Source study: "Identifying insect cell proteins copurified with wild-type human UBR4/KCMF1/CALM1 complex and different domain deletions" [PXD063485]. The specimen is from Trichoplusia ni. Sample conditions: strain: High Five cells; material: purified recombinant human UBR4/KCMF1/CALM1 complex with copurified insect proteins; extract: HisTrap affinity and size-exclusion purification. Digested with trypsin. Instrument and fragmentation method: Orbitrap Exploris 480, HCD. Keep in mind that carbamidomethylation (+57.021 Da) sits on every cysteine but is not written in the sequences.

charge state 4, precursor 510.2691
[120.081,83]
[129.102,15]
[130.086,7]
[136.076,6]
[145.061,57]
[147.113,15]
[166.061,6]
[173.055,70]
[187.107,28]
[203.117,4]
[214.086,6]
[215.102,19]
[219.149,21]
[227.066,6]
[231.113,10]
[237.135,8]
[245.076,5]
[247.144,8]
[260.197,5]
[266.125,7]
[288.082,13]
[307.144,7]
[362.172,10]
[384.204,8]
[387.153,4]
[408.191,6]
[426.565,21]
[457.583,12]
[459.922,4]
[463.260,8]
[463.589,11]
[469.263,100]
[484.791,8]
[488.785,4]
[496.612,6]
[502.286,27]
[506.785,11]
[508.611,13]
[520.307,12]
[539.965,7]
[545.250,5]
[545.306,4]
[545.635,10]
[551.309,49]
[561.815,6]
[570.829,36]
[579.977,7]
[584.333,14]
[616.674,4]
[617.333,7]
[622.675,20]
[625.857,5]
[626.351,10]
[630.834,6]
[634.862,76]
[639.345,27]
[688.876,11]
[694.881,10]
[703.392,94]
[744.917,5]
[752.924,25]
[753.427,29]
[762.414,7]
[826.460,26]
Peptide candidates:
1. (+43.01)-EDVFVHQTAIARNNPRK, probability 80%
Measured neutral mass: 2037.047 Da
Fragment assignments: 120.08: F immonium; 129.10: y1-H2O; 130.09: y1-NH3; 145.06: a1; 147.11: y1; 173.06: b1; 187.11: int. DV-CO; 215.10: int. DV; 219.15: int. VF-CO; 237.14: int. VH; 247.14: int. VF; 266.13: int. HQ; 288.08: b2; 362.17: int. DVF; 384.20: int. FVH; 387.15: b3; 469.26: y12^3+; 484.79: y8^2+; 502.29: y13^3+; 520.31: y9^2+; 551.31: y14^3+; 570.83: y10^2+; 584.33: y15^3+; 622.68: y16^3+; 625.86: y11-H2O^2+; 626.35: y11-NH3^2+; 634.86: y11^2+; 694.88: y12-NH3^2+; 703.39: y12^2+; 752.92: y13^2+; 753.43: y13^2+ isotope; 826.46: y14^2+